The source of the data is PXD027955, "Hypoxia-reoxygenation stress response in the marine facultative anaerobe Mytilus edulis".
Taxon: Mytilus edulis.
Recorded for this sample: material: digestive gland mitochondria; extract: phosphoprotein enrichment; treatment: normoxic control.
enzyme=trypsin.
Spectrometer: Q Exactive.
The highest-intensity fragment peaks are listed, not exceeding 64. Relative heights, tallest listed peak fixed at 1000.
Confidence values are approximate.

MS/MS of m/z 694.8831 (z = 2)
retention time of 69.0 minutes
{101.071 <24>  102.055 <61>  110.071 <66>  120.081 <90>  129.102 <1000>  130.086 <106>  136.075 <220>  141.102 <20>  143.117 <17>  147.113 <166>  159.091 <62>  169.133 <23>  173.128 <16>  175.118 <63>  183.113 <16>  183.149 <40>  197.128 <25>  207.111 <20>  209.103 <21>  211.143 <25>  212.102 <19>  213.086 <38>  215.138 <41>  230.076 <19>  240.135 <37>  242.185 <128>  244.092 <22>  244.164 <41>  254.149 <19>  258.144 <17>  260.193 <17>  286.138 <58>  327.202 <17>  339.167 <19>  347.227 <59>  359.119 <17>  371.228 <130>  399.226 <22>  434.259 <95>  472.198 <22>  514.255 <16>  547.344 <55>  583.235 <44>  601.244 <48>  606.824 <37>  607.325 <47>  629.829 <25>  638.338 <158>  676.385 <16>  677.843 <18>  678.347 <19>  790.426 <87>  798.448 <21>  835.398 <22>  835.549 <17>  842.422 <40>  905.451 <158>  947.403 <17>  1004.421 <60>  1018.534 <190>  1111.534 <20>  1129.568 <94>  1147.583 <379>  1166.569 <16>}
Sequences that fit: {"LKELDNELSSIK": 0.99}
PTMs: none | Theoretical neutral mass: 1387.7559 Da | Precursor mass error: -3.0 ppm | Intensity explained: 69% | Bond coverage: 11 of 11 | Protein: Glucosidase 2 subunit beta (MEDL_37522, A0A8S3SXE6) | Position in protein: 391-402 | Order not fixed by the main ion series: none
Fragment annotation: 129.102 is y1-H2O | 1147.583 is y10 | 1018.534 is y9 | 147.113 is y1 | 905.451 is y8 | 638.338 is y11²⁺ | 371.228 is b3 | 242.185 is b2 | 130.086 is y1-NH3 | 434.259 is y4 | 1129.568 is b10 | 790.426 is y7 | 102.055 is immonium E | 347.227 is y3 | 547.344 is y5 | 842.422 is b7 | 240.135 is internal-KE-H2O | 629.829 is y11-NH3²⁺ | 244.092 is internal-NE | 472.198 is internal-ELDN | 230.076 is internal-DN | 359.119 is internal-DNE | 260.193 is y2 | 258.144 is internal-KE | 676.385 is y6